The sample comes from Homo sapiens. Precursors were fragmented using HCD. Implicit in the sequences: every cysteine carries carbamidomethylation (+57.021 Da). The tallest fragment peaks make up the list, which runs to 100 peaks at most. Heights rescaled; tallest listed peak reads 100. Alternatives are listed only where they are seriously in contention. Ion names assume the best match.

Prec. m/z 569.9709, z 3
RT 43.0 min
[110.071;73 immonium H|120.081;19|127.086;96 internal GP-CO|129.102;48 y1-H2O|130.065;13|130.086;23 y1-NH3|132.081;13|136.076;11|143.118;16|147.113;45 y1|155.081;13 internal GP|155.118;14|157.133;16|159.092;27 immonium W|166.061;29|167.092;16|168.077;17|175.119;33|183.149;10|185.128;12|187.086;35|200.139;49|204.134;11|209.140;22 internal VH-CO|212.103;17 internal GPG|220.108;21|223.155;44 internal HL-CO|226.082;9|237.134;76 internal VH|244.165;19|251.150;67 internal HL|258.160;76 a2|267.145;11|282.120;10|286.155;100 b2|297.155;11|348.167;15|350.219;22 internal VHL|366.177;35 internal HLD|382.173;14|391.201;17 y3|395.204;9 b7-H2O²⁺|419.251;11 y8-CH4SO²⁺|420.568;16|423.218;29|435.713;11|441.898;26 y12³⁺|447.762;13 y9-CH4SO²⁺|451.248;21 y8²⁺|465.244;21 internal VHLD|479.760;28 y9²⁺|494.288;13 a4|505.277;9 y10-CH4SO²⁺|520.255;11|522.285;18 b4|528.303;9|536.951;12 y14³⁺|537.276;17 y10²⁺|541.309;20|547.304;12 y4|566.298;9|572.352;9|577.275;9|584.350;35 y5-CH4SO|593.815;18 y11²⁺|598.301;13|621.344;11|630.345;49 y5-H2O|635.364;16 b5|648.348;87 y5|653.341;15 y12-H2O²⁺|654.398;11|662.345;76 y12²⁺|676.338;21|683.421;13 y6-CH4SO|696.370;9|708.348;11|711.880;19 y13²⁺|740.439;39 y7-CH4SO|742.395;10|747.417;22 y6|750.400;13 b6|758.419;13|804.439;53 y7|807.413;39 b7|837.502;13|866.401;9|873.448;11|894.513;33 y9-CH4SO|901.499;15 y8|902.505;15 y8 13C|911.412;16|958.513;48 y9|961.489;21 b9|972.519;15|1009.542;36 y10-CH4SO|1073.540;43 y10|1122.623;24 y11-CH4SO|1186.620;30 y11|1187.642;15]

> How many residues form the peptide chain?
Length: 15 residues.

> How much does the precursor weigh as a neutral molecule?
Evaluating 3 × (m/z − 1.00728) gives 1706.891 Da.

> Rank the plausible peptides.
VWVHLDGPGVTRPM(ox)K
ID confidence: 99%